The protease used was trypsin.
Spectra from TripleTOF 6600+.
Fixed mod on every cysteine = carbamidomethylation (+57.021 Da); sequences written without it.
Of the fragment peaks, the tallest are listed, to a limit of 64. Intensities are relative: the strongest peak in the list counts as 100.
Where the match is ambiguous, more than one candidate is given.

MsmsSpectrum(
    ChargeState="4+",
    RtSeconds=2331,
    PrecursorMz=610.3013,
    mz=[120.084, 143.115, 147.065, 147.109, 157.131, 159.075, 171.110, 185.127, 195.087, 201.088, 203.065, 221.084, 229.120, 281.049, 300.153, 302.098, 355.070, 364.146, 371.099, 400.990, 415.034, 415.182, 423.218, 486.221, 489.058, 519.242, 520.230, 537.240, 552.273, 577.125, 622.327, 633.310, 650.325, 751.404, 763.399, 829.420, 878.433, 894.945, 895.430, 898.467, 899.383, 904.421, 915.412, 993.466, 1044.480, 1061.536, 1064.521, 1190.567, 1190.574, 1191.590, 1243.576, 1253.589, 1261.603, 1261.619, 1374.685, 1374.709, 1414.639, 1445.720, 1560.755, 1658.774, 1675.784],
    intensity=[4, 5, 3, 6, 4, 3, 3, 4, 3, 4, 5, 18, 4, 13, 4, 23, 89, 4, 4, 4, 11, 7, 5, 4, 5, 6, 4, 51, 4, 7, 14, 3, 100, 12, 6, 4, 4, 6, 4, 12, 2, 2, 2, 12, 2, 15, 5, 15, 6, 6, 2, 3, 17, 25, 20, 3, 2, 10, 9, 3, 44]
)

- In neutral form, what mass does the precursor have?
  (m/z − 1.00728) × 4 = 2437.176 Da.

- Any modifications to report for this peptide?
  No, none to report.

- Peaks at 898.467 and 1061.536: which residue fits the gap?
  Peak-to-peak difference 163.069; matches tyrosine (Y), residue mass 163.063.

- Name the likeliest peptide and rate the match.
  * HGLGGDLLDDALAEYFAKEFEK [firm, 99%]

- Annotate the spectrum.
  650.325 b7
537.240 b6
1675.784 y14
302.098 int(DDA)
1374.685 y11
1261.603 y10
1061.536 y8
622.327 a7
898.467 y7
993.466 b10
751.404 y6
1445.720 y12
1560.755 y13
415.182 int(LDDA)
894.945 y15++
763.399 b8
1190.574 y9
423.218 y3
1064.521 b11
300.153 int(DAL)
552.273 y4
120.084 Imm-F
185.127 int(AL)
201.088 int(AE)
229.120 int(DL)
878.433 b9
195.087 b2
1658.774 y14-NH3
1243.576 y10-H2O

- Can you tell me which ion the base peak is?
  Identity of m/z 650.325: b7 - the first 7 residues (HGLGGDL), charge 1+.

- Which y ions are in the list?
  y3, y4, y6, y7, y8, y9, y10, y11, y12, y13, y14 and y15.